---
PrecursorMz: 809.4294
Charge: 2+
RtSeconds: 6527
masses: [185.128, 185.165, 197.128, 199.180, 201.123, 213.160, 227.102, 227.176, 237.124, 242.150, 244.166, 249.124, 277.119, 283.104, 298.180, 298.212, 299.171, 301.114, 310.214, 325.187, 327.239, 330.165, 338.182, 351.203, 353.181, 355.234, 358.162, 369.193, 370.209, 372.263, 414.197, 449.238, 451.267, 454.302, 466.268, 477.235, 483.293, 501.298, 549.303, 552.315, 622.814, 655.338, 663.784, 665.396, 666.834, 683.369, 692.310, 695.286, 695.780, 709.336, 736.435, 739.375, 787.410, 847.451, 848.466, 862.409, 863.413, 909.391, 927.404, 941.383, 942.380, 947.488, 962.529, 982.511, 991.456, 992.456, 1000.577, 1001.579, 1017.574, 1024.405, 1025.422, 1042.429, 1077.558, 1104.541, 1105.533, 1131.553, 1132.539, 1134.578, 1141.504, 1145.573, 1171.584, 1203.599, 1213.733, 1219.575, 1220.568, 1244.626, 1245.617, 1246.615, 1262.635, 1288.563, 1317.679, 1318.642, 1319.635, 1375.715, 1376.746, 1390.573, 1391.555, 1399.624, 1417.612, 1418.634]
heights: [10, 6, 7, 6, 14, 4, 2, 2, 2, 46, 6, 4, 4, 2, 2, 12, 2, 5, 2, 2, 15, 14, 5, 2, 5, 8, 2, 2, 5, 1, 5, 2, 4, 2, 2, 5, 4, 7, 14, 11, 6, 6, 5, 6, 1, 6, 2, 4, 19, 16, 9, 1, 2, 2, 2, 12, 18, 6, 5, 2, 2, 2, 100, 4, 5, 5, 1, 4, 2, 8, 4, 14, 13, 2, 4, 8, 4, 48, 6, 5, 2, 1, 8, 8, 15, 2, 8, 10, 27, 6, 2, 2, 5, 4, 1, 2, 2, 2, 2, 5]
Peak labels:
m/z 338.18: y2
m/z 451.27: y3
m/z 552.32: y4
m/z 665.40: y5
m/z 736.44: y6
m/z 962.53: y8
m/z 1077.56: y9
m/z 1134.58: y10
m/z 1262.64: y11
m/z 1375.72: y12
m/z 242.15: b3
m/z 355.23: b4
m/z 483.29: b5
m/z 655.34: b7
m/z 1244.63: y11-18
m/z 1245.62: y11-17
m/z 622.81: y11-18(2+)
m/z 466.27: b5-17
m/z 327.24: a4
m/z 185.13: internal AL
m/z 227.10: internal PE
m/z 299.17: internal LQG
m/z 301.11: internal QGD
m/z 370.21: internal GALQ
m/z 414.20: internal LQGD
m/z 1246.62: y11-17 iso1
Best hit: LGALQGDPEALTLYR with an M+1 precursor (fairly confident, 90%)
Modifications: none; Elemental formula: C72H117N19O23; Explained intensity: 49%; Source protein: Vacuolar protein sorting-associated protein 18 homolog (VPS18, Q9P253); Residues: 503-517; Neutral mass: 1616.844 Da (M+1 peak); Residues the ladder does not order: L1-A3, P8-E9, Y14-R15

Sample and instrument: The analysed material came from Homo sapiens. Conditions of this sample: run type: fraction series; material: cell lysate tryptic digest; method: 2D SCX-RP UHPLC-MS/MS, long gradients; fraction: SCX 20 mM salt step. Proteins were digested with trypsin. Fragmentation by HCD.